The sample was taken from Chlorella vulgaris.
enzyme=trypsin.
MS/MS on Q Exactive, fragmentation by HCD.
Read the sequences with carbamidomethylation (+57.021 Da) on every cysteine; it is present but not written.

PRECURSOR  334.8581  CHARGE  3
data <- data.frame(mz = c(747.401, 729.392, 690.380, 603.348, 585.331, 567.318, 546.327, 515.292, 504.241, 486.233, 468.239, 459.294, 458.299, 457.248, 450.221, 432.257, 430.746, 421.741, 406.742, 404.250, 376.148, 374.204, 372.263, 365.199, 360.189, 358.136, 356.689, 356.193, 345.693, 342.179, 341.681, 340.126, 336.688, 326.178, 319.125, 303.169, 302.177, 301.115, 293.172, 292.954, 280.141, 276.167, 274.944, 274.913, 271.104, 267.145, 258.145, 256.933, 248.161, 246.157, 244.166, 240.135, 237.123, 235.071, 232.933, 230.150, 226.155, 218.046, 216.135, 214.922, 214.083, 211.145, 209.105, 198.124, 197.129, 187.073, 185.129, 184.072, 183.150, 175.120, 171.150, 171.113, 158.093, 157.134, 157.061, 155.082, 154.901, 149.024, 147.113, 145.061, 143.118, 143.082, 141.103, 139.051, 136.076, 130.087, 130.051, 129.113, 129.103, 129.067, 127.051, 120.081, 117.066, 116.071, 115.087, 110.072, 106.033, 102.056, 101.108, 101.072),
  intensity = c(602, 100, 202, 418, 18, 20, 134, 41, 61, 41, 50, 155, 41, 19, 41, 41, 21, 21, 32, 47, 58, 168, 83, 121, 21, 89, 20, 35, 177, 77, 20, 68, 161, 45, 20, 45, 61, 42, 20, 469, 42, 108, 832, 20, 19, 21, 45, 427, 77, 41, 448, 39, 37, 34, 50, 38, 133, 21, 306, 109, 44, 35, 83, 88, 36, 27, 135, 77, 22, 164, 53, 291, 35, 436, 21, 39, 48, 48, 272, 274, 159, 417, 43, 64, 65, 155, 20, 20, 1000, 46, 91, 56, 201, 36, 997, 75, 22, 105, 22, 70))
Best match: AALGSGSSKPK - 0.99
Mods: none
Chemical formula: C42H75N13O15
Cleavages seen: 9 of 10
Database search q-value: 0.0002
Protein: Membrane-associated 30 kDa chloroplastic (D9Q98_001461, A0A9D4U1Y9)
Location: 270-280
Order not fixed by the main ion series: none
What each peak is:
147.113: y1
244.166: y2
372.263: y3
459.294: y4
230.150: y4++
546.327: y5
603.348: y6
302.177: y6++
690.380: y7
345.693: y7++
747.401: y8
374.204: y8++
430.746: y9++
143.082: b2
129.103: y1-H2O
130.087: y1-NH3
226.155: y2-H2O
585.331: y6-H2O
293.172: y6-H2O++
336.688: y7-H2O++
729.392: y8-H2O
365.199: y8-H2O++
421.741: y9-H2O++
115.087: a2
240.135: internal LGS-H2O
258.145: internal LGS
303.169: internal SSK
319.125: internal SGSS
360.189: internal GSSK
101.108: Imm-K